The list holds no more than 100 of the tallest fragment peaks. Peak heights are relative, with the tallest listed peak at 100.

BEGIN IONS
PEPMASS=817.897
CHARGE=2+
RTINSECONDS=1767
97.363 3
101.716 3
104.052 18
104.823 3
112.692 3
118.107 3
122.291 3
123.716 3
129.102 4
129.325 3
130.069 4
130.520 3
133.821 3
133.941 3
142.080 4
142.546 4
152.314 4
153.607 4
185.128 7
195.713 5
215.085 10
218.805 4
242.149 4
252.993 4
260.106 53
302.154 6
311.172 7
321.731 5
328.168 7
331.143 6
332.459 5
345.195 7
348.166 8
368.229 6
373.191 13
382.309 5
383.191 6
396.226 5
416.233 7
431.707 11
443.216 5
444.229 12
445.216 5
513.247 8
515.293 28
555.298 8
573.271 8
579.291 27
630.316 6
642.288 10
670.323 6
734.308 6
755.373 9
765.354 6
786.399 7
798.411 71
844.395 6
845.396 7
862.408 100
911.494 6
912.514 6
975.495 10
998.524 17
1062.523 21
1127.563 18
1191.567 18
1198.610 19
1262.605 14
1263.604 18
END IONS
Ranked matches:
1. AGMLAESIPADM(+15.99)REK	99%
Modifications: oxidation on M12
Elemental formula: C67H115N19O24S2
Cleavages seen: 8 of 14
Explained peaks: 104.052 imm(M) | 129.102 y1-H2O | 185.128 internal LA | 260.106 b3 | 302.154 internal GML | 345.195 a4 | 373.191 b4 | 416.233 a5 | 431.707 y7²⁺ | 444.229 b5 | 515.293 y4-CH4SO | 573.271 b6 | 579.291 y4 | 630.316 y5-CH4SO | 642.288 b7-H2O | 755.373 b8-H2O | 765.354 y6 | 798.411 y7-CH4SO | 844.395 y7-H2O | 862.408 y7 | 911.494 y8-CH4SO | 975.495 y8 | 998.524 y9-CH4SO | 1062.523 y9 | 1127.563 y10-CH4SO | 1191.567 y10 | 1198.610 y11-CH4SO | 1262.605 y11 | 1263.604 y11 iso1

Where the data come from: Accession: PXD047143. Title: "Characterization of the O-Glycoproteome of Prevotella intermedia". The sample comes from Prevotella intermedia ATCC 25611 = DSM 20706. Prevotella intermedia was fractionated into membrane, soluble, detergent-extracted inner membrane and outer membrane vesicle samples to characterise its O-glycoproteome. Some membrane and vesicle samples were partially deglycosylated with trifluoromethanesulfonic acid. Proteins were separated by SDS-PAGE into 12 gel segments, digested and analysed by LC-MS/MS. Conditions of this sample: strain: ATCC 25611. Digest: trypsin. Spectra were acquired on Orbitrap Fusion Lumos.